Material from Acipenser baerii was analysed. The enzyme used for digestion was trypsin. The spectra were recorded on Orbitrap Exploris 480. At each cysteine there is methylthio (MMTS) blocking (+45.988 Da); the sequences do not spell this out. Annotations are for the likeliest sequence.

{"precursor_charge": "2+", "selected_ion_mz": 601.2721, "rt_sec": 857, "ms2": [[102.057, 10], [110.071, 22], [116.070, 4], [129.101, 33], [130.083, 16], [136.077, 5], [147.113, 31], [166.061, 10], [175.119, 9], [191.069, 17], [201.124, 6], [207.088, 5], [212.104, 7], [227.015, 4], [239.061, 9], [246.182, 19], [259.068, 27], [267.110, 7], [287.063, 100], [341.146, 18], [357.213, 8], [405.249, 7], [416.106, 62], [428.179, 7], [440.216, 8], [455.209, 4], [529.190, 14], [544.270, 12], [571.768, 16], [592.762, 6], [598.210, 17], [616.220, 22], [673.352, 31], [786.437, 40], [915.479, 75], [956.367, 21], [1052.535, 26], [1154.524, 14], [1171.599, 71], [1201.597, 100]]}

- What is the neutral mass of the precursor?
  The expression (m/z − 1.00728) × 2 evaluates to 1200.530 Da.

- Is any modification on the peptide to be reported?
  No modifications to list.

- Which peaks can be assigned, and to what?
  y(1) 147.113 | y(2) 246.182 | y(6) 673.352 | y(7) 786.437 | y(8) 915.479 | y(9) 1052.535 | b(2) 287.063 | b(3) 416.106 | b(4) 529.190 | b(5) 616.220 | b(8) 956.367 | y(1)-H2O 129.101 | y(3)-H2O 357.213 | b(5)-H2O 598.210 | a(2) 259.068 | precursor-NH3++ 592.762 | internal LS 201.124 | internal PN 212.104 | internal HE 267.110 | internal PNE 341.146 | internal SPNE 428.179 | internal PNEV 440.216 | Imm-E 102.057 | Imm-H 110.071

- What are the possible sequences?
  CHELSPNEVK
Match confidence: confident

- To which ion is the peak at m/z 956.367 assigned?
  The signal at m/z 956.367 corresponds to b(8), namely the first 8 residues (CHELSPNE), charge 1+.

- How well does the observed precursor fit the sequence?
  Computed m/z 601.2706, giving +2.4 ppm error.

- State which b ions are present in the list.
  b2, b3, b4, b5 and b8.